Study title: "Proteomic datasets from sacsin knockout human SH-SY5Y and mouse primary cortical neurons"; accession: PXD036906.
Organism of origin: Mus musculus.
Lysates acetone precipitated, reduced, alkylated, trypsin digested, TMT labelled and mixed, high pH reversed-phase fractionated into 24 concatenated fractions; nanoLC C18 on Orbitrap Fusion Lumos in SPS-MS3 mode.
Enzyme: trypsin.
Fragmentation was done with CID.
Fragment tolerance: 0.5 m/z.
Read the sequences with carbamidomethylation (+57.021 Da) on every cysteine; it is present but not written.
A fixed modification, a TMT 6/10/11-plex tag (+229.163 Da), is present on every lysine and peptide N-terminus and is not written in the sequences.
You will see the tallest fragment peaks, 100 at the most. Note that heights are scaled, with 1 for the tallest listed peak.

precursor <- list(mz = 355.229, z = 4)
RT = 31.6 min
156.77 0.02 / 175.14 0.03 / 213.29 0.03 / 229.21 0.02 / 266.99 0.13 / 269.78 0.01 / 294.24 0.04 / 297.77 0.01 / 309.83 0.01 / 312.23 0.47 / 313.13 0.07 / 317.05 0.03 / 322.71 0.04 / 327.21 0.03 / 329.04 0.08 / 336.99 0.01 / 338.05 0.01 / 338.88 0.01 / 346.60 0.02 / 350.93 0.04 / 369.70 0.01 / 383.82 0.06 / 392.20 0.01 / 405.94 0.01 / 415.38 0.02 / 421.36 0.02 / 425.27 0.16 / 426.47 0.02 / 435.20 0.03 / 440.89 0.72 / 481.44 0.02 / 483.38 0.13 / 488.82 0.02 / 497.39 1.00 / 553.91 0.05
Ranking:
#1 ARPVINILHR	0.99
Mods: only the fixed ones | Elemental formula: C61[13C]4H113N20[15N]O14 | Monoisotopic mass: 1416.8880 Da | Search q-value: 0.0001 | Protein's organism: Mus musculus | Observed mass: 1416.887 Da | Order not shown by the fragments: A1-R2, P3-N6
Assignments: y1 175.14; y3++ 213.29; b2++ 229.21; y2-H2O 294.24; y2 312.23; y3 425.27; b6++ 440.89; b7++ 497.39; b8++ 553.91